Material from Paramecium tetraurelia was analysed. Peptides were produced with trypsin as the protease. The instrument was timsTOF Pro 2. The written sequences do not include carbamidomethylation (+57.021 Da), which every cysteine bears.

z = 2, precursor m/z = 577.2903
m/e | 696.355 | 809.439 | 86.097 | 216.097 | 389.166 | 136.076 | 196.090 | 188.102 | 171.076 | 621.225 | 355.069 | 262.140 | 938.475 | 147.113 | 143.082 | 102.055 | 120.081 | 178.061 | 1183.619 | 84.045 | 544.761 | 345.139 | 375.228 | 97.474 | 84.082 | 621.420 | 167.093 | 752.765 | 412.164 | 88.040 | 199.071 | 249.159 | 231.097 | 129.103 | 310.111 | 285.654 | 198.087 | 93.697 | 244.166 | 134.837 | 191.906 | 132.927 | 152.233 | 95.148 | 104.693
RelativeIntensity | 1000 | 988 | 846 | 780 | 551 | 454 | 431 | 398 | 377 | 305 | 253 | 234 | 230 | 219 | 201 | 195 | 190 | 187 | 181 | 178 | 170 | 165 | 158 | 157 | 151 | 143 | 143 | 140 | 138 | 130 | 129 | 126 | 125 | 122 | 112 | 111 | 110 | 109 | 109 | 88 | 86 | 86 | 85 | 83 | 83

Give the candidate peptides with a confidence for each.
NTEIGTYIDK (0.99)

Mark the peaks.
imm(E-H2O) = 84.05, imm(K-NH3) = 84.08, imm(L/I) = 86.10, imm(D) = 88.04, imm(E) = 102.06, y1-H2O = 129.10, imm(Y) = 136.08, y1 = 147.11, a2 = 188.10, b2-H2O = 198.09, b2-NH3 = 199.07, b2 = 216.10, internal TE = 231.10, y2 = 262.14, b3 = 345.14, y3 = 375.23, y6 = 696.36, y7 = 809.44, y8 = 938.48

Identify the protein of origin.
Uncharacterized protein (GSPATT00025182001, A0EAY1), residues 198 to 207 (shared; other genes: 2).

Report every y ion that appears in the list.
y1, y2, y3, y6, y7 and y8.

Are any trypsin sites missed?
The peptide contains none.